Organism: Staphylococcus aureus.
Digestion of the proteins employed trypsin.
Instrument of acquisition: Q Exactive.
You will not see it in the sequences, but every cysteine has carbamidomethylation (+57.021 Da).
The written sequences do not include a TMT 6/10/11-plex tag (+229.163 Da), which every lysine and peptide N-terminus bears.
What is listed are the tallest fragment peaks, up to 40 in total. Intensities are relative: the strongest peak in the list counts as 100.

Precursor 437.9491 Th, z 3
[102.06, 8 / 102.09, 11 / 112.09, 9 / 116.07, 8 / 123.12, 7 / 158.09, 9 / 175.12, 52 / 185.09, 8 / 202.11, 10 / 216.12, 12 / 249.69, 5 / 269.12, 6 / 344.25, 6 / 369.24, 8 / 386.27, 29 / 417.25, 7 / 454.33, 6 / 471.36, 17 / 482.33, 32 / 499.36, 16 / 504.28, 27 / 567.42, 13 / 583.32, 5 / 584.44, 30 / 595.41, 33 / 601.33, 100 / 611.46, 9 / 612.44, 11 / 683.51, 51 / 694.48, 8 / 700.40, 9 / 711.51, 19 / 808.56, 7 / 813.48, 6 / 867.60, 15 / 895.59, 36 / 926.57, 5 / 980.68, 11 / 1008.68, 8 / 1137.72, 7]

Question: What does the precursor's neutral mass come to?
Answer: The value is 1310.825 Da, the product of (m/z − 1.00728) and 3.

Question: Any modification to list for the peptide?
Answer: No, none.

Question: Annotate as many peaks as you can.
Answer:
- y1+ +R, 175.12
- y3+ +IE, 417.25
- y4+ +S, 504.28
- y5+ +P, 601.33
- y6+ +V, 700.40
- y7+ +I, 813.48
- y8+ +L, 926.57
- b1+ +R, 386.27
- b2+ +L, 499.36
- b3+ +I, 612.44
- b4+ +V, 711.51
- b5+ +P, 808.56
- b6+ +S, 895.59
- b7+ +I, 1008.68
- b8+ +E, 1137.72
- y1-NH3+, 158.09
- y5-H2O+, 583.32
- b2-NH3+, 482.33
- b3-NH3+, 595.41
- b4-NH3+, 694.48
- a2+, 471.36
- a3+, 584.44
- a4+, 683.51
- a6+, 867.60
- a7+, 980.68
- int. PS, 185.09
- imm. E, 102.06
- imm. R-NH3, 112.09

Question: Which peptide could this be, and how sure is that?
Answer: {"RLIVPSIER": "almost certain"}

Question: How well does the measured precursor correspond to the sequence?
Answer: Calculated m/z 437.9485 implies an error of +1.3 ppm.

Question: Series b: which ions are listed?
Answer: b1, b2, b3, b4, b5, b6, b7 and b8.

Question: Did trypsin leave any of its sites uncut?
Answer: 1 found, after R1.